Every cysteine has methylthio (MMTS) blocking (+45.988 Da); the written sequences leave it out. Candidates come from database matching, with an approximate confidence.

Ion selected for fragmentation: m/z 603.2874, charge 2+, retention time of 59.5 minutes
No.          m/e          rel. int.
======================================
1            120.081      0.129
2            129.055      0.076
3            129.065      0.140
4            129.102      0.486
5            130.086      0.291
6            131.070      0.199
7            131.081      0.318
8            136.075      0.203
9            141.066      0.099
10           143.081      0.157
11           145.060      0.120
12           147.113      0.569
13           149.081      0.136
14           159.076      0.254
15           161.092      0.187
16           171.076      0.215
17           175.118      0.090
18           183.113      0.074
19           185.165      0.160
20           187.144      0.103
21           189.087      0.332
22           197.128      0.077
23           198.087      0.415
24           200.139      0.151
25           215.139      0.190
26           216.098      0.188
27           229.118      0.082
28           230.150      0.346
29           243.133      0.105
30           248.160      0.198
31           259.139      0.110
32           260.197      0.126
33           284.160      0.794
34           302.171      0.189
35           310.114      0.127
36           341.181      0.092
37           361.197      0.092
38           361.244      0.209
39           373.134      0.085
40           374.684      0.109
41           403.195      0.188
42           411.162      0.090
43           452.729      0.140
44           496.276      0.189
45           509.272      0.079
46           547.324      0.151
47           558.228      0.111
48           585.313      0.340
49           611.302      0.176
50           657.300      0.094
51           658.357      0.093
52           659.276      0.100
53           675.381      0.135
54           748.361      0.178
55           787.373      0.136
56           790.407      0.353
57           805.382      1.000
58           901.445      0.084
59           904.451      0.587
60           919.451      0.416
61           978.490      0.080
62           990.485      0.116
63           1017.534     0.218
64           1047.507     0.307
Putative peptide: ASGAEDQWTLK, 90%
Modified residues: none; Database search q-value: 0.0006; Cleavage: one end was not made by the enzyme; Order taken from the database: A1-S2
What each peak is: 147.113 is y1; 129.102 is y1-18; 919.451 is y7; 198.087 is b3-18; 790.407 is y6; 131.081 is a2; 1047.507 is y9; 130.086 is y1-17; 159.076 is b2; 361.244 is y3; 216.098 is b3; 547.324 is y4; 675.381 is y5; 260.197 is y2; 990.485 is y8; 141.066 is b2-18; 658.357 is y5-17; 373.134 is int. EDQ; 901.445 is y7-18

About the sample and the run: The biological material was derived from Marchantia polymorpha. Proteins were subjected to digestion with trypsin. Fragmentation: HCD; instrument: Orbitrap Exploris 480.